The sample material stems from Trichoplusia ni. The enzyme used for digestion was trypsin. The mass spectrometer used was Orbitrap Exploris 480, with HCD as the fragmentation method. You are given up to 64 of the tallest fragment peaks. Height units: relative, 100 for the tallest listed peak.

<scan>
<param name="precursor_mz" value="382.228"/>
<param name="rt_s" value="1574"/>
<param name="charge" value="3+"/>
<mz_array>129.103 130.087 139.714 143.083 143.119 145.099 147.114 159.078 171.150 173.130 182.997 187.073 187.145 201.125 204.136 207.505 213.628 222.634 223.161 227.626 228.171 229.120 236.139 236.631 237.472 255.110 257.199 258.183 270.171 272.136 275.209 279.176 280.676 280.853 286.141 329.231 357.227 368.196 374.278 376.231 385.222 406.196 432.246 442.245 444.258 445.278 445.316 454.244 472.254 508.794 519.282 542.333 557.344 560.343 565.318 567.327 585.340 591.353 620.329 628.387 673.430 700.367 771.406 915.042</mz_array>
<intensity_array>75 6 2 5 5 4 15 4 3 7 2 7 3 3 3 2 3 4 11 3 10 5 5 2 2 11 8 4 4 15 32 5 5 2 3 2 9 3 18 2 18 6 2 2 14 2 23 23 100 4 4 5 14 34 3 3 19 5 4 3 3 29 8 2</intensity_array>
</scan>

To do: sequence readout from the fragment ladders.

Precursor neutral mass is 1143.662 Da (m/z 382.228, charge state 3+).

The y series goes from the C-terminus, and its starting value is water plus a proton (19.018):
y1 147.114: +128.096 = K
y2 275.209: +128.095 = K
y3 374.278: +99.069 = V
y4 445.316: +71.038 = A
y5 560.343: +115.027 = D
y6 673.430: +113.087 = L/I
Final y -> MH+: 471.24 = an open gap

Take a proton (1.007) as the start and read the b series from the N-terminus:
b2 272.136: +271.129 = a gap, perhaps D + R
b3 385.222: +113.086 = L/I
b4 472.254: +87.032 = S
b5 585.340: +113.086 = L/I
b6 700.367: +115.027 = D
b7 771.406: +71.039 = A
(MH+ - H2O) less the final b ion: 355.25 = an open gap

The steps fix [271.129 Da]LSLDAVKK, where a mass stands for residues that they leave open. Mass does not tell L from I, so L stands for either.

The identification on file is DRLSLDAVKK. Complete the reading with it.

271.129 = DR (calculated 271.128)
Total: 1143.661 Da calculated, 1143.662 Da from the precursor.

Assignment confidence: 99%
Annotated peaks: b(4) = 472.254; y(1)-H2O = 129.103; y(5) = 560.343; y(2) = 275.209; b(6) = 700.367; y(4) = 445.316; b(4)-H2O = 454.244; b(5) = 585.340; y(3) = 374.278; b(3) = 385.222; b(2) = 272.136; y(1) = 147.114; a(5) = 557.344; a(4) = 444.258; y(4)²⁺ = 223.161; b(2)-NH3 = 255.110; VK internal = 228.171; a(3) = 357.227; b(7) = 771.406; y(2)-H2O = 257.199; DA internal = 187.073; LS-CO internal = 173.130; y(1)-NH3 = 130.087; y(5)²⁺ = 280.676; LD internal = 229.120; y(5)-H2O = 542.333; y(2)-NH3 = 258.183; DA-CO internal = 159.078; y(6) = 673.430; DAV internal = 286.141; LS internal = 201.125; b(4)-H2O²⁺ = 227.626; b(5)-H2O = 567.327; b(3)-NH3 = 368.196; b(4)²⁺ = 236.631